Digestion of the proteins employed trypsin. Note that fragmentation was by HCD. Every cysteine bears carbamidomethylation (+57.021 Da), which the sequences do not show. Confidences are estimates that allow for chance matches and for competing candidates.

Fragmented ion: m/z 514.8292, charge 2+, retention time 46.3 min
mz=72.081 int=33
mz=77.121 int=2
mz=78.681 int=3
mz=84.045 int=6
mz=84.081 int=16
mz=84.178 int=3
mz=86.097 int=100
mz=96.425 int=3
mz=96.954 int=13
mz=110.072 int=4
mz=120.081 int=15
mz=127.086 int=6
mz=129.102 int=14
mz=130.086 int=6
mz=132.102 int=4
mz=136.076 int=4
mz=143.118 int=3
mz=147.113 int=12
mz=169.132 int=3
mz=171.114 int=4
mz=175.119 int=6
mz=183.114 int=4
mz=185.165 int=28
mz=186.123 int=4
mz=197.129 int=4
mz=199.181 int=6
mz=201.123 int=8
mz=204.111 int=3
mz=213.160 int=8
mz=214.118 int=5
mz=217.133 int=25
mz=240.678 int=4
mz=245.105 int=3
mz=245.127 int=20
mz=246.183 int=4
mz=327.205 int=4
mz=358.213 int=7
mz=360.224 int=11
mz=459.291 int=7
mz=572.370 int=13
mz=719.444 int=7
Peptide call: LVPFIVNVK
Assignment confidence: 0.70
Other candidates: IPFVIVNVK 0.30
Measured neutral mass: 1027.644 Da
Peaks accounted for for the leading candidate: 147.113 y1, 246.183 y2, 360.224 y3, 459.291 y4, 572.370 y5, 719.444 y6, 213.160 b2, 129.102 y1-18, 130.086 y1-17, 185.165 a2, 169.132 int VP-28, 186.123 int VN-28, 197.129 int VP, 214.118 int VN, 217.133 int PF-28, 245.127 int PF, 327.205 int IVN, 358.213 int PFI, 72.081 imm(V), 84.081 imm(K-17), 86.097 imm(L/I), 120.081 imm(F)